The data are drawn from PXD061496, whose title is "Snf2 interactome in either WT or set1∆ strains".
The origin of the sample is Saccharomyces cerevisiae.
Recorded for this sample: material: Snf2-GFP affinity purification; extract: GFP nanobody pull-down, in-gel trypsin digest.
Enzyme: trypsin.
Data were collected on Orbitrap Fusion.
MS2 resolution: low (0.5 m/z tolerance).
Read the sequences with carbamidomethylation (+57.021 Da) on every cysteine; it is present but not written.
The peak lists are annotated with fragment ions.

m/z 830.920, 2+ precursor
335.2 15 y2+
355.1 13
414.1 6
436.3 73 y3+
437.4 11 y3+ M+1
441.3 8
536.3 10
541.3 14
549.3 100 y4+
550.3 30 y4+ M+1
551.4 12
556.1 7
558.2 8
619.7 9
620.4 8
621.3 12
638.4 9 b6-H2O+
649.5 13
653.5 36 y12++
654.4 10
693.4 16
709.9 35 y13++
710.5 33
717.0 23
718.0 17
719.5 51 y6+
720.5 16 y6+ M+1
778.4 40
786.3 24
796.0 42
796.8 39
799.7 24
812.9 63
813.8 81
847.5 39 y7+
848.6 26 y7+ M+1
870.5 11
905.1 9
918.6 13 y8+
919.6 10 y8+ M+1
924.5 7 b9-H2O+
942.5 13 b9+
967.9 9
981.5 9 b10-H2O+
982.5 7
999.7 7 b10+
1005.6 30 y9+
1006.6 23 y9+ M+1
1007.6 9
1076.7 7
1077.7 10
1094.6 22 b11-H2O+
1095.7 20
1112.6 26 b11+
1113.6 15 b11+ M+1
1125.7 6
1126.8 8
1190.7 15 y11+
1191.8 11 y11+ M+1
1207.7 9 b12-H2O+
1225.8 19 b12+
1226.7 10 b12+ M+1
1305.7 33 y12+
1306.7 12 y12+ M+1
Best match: ELLN(deam)GQSAQGIITCR
Confidence: 90%
Alternatives: ELLNGQ(deam)SAQGIITCR (prob. 5%)
Too few site-determining ions to place the modification firmly.
Modifications: deamidation on N4
Bonds covered: 11 of 14
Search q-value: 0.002
Protein match: Glycerol-3-phosphate dehydrogenase [NAD(+)] 2, mitochondrial (GPD2, P41911)
Position in protein: 380-394
Organism: Saccharomyces cerevisiae
Measured neutral mass: 1659.825 Da